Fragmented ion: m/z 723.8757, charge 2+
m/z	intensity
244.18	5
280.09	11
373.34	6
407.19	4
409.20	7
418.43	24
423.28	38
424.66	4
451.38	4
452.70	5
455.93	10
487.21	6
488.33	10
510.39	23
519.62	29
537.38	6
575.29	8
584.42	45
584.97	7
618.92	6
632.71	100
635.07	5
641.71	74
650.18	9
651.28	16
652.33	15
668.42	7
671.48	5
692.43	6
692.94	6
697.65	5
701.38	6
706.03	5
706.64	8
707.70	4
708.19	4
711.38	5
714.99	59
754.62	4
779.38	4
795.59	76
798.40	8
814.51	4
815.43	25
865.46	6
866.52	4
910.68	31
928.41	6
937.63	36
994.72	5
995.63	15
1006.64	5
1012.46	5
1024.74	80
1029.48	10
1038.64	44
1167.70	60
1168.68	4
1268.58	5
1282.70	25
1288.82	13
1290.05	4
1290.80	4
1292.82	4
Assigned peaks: y2 +NF (280.09), y3 +E (409.20), y4 +Q (537.38), y5 +D (652.33), y6 +Y (815.43), y7 +I (928.41), y8 +T (1029.48), b1 +[TMTpro]-I (418.43), b2 +T (519.62), b3 +I (632.71), b4 +Y (795.59), b5 +D (910.68), b6 +Q (1038.64), b7 +E (1167.70), y6-NH3 (798.40), y8-NH3 (1012.46), precursor-H2O^2 (714.99), b7 M+1 (1168.68)
Sequences that fit:
  [TMTpro]-ITIYDQENF - 0.99
PTMs: a TMTpro tag on the N-terminus; Monoisotopic mass: 1445.7363 Da; Error: +0.4 ppm; Share of listed intensity explained: 48%; From protein: Beta-crystallin A1 (Cryba1, P02525); Peptide ends: one end was not made by the enzyme

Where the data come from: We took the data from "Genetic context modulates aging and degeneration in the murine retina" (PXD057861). Sample source (organism): Mus musculus. Experimental condition: material: retina; mixed conditions: nine mouse strains at 4, 12 and 18 months, both sexes, plus pooled carrier channel. Proteins were digested with trypsin. Fragmentation: CID; instrument: Orbitrap Eclipse. Fragments were measured at unit resolution, so match them within 0.5 m/z.